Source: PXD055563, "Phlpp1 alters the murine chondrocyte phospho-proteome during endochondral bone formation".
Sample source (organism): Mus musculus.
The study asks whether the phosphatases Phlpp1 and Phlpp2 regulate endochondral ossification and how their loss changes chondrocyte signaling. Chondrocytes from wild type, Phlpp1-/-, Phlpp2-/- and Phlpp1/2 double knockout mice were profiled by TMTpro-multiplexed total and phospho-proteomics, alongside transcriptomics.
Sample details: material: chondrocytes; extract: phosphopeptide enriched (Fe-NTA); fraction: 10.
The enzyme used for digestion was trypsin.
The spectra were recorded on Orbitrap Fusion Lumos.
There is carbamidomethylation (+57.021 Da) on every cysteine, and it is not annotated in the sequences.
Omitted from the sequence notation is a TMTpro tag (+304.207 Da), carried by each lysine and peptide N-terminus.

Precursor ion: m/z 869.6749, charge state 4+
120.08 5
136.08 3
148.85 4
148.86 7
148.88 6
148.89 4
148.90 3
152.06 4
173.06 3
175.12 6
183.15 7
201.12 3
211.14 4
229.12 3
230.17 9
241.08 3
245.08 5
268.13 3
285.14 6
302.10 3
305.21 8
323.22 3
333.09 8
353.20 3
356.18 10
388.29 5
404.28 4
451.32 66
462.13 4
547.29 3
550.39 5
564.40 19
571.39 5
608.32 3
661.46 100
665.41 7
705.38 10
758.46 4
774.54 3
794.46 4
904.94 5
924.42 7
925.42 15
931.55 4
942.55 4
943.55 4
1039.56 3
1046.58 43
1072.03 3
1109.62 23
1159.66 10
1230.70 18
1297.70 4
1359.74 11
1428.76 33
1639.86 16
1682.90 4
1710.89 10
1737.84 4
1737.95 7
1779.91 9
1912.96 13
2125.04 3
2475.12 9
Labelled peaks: 451.32 -> y1; 564.40 -> y2; 661.46 -> y3; 774.54 -> y4; 705.38 -> b3; 353.20 -> b3²⁺; 931.55 -> b5; 1046.58 -> b6; 1159.66 -> b7; 1230.70 -> b8; 1359.74 -> b9; 1737.84 -> b12; 904.94 -> b13²⁺; 1428.76 -> b10-H3PO4; 1639.86 -> b12-H3PO4; 1710.89 -> b13-H3PO4; 1912.96 -> b15-H3PO4; 1072.03 -> b17-H3PO4²⁺; 2475.12 -> b20-H3PO4; 173.06 -> internal GD; 183.15 -> internal IP-CO; 201.12 -> internal DL-CO; 211.14 -> internal IP; 229.12 -> internal DL; 245.08 -> internal ED; 302.10 -> internal GDE; 333.09 -> internal CGD; 462.13 -> internal ECGD; 305.21 -> intact tag
Rank 1: REDLLDLAES(ph)PNASDTECGDEIPLK
Conf.: almost certain, 99%
Alternative assignments: n/a
PTMs: phosphorylation on S10
Chemical formula: C131[13C]14H238N33[15N]4O56PS
Calculated monoisotopic mass: 3474.6723 Da
Share of listed intensity explained: 69%
Cleavages seen: 12 of 24
Protein match: GRAM domain-containing protein 4 (Gramd4, Q8CB44)
Location: 66-90
Taxon: Mus musculus
Observed mass: 3474.670 Da